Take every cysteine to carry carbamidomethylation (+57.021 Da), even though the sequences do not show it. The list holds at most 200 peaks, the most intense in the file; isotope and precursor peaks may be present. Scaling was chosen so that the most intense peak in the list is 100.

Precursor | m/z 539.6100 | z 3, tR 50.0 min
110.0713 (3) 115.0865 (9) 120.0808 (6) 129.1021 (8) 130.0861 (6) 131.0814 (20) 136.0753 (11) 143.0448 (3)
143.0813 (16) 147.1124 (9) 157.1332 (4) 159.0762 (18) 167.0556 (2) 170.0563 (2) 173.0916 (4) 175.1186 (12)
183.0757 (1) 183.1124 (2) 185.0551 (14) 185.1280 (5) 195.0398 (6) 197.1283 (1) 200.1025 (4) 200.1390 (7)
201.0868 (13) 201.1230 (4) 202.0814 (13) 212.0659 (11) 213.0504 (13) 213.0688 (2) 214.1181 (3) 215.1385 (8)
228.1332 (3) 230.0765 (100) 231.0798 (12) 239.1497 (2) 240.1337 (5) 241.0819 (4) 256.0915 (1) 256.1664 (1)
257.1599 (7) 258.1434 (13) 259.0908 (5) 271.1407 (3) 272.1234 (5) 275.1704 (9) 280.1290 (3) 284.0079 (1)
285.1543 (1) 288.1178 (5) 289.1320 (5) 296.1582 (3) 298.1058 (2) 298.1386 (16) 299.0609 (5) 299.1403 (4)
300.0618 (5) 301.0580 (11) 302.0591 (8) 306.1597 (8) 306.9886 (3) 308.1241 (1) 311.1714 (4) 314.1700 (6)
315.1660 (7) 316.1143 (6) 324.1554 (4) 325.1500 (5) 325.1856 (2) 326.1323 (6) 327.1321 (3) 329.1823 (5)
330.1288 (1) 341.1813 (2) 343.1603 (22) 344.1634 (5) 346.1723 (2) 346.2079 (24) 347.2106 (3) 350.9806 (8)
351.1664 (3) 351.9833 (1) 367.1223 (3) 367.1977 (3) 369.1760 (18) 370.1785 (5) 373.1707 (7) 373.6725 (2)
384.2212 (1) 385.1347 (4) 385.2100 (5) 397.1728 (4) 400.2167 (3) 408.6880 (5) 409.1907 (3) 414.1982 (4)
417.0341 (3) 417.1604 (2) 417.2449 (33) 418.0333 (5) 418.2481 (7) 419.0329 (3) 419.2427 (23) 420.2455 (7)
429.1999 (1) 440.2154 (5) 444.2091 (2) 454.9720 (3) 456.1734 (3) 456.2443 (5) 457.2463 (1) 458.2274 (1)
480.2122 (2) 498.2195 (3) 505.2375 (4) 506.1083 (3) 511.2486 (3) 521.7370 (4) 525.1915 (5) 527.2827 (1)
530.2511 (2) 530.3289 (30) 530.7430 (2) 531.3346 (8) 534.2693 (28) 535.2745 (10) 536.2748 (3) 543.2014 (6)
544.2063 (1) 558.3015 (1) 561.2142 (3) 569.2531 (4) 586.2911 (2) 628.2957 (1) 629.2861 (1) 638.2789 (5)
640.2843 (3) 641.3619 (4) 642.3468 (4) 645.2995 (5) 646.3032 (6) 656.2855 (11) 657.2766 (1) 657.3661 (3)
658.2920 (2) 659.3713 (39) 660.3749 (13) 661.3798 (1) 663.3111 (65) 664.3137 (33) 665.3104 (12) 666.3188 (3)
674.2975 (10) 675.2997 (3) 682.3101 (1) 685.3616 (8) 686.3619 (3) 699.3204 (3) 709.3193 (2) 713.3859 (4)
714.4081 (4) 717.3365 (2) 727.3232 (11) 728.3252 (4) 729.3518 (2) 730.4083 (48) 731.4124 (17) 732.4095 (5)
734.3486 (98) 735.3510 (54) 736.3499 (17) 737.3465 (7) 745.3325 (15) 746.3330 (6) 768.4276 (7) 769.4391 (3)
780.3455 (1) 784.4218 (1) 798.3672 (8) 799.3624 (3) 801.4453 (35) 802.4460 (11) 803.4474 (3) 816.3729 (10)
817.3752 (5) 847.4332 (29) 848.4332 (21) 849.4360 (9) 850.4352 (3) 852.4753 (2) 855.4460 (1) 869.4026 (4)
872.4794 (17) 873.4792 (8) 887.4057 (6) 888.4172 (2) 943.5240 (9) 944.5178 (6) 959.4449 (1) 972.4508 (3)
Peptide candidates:
1. SAEEGSLAAAAELAAQK, probability 99%
PTMs: none; Elemental formula: C67H113N19O27; Calculated monoisotopic mass: 1615.8053 Da; Precursor error: +1.8 ppm; Explained intensity: 37%; Protein match: Pre-mRNA-splicing factor SYF2 (SYF2, O95926); Position in protein: 13-29; Species: Homo sapiens; Neutral mass: 1615.808 Da; Order not fixed by the main ion series: S1-A2, G5-S6
Fragment matches: 129.1021: y(1)-H2O; 130.0861: y(1)-NH3; 131.0814: a(2); 147.1124: y(1); 159.0762: b(2); 214.1181: int AAA; 256.1664: int LAA; 257.1599: y(2)-H2O; 258.1434: y(2)-NH3; 271.1407: int AAQ; 272.1234: int AAE; 275.1704: y(2); 285.1543: int AAAA; 288.1178: b(3); 296.1582: int AEL-H2O; 314.1700: int AEL; 316.1143: int EEG; 329.1823: y(3)-NH3; 330.1288: int AEE; 343.1603: int AAAE; 344.1634: int AAAE isotope; 346.2079: y(3); 347.2106: y(3) isotope; 384.2212: int LAAQ; 385.2100: int AAEL; 400.2167: y(4)-NH3; 417.1604: b(4); 417.2449: y(4); 418.2481: y(4) isotope; 456.1734: b(5)-H2O; 530.3289: y(5); 531.3346: y(5) isotope; 543.2014: b(6)-H2O; 544.2063: b(6)-H2O isotope; 561.2142: b(6); 641.3619: y(6)-H2O; 642.3468: y(6)-NH3; 646.3032: a(7); 656.2855: b(7)-H2O; 659.3713: y(6); 660.3749: y(6) isotope; 661.3798: y(6) 2nd isotope; 674.2975: b(7); 675.2997: b(7) isotope; 713.3859: y(7)-NH3; 717.3365: a(8); 727.3232: b(8)-H2O; 728.3252: b(8)-H2O isotope; 730.4083: y(7); 731.4124: y(7) isotope; 732.4095: y(7) 2nd isotope; 745.3325: b(8); 746.3330: b(8) isotope; 784.4218: y(8)-NH3; 798.3672: b(9)-H2O; 801.4453: y(8); 802.4460: y(8) isotope; 803.4474: y(8) 2nd isotope; 816.3729: b(9); 817.3752: b(9) isotope; 869.4026: b(10)-H2O; 872.4794: y(9); 873.4792: y(9) isotope; 887.4057: b(10); 943.5240: y(10)

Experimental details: The sample was prepared from Homo sapiens. Fragmented by HCD.